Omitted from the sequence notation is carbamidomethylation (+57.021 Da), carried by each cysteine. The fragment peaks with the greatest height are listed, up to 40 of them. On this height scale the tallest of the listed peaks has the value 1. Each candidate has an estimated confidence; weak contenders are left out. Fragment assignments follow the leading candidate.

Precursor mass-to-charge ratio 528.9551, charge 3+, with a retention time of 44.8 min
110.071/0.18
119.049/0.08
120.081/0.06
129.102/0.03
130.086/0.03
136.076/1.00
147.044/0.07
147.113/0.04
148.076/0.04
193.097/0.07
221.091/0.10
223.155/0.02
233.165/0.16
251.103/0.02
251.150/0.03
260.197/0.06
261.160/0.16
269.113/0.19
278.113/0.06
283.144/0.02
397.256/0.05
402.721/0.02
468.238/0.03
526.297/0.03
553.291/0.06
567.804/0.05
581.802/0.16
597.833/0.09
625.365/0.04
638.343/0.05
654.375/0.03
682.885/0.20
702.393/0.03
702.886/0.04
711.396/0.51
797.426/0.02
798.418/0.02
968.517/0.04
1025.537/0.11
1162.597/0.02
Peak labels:
m/z 147.113: y1 +K
m/z 260.197: y2 +I
m/z 397.256: y3 +H
m/z 526.297: y4 +E
m/z 625.365: y5 +V
m/z 597.833: y10²⁺
m/z 654.375: y11²⁺ +L
m/z 682.885: y12²⁺ +G
m/z 711.396: y13²⁺ +G
m/z 221.091: b2 +YG
m/z 278.113: b3 +G
m/z 129.102: y1-H2O
m/z 130.086: y1-NH3
m/z 702.393: y13-H2O²⁺
m/z 702.886: y13-NH3²⁺
m/z 193.097: a2
m/z 223.155: internal HI-CO
m/z 251.150: internal HI
m/z 110.071: imm H
m/z 136.076: imm Y
Peptide call: YGGLGREVQVEHIK (0.99)
PTMs: none
Elemental formula: C70H113N21O21
Calculated mass: 1583.8420 Da
Share of listed intensity explained: 65%
Bonds covered: 9 of 13
Protein match: Carboxymethylenebutenolidase homolog (CMBL, Q96DG6)
Protein positions: 18-31
Taxon: Homo sapiens
Observed mass: 1583.843 Da
Order not shown by the fragments: G5-Q9

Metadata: The biological source of the sample is Homo sapiens. Recorded for this sample: method: Q Exactive, LC-MS/MS. Fragmentation by HCD.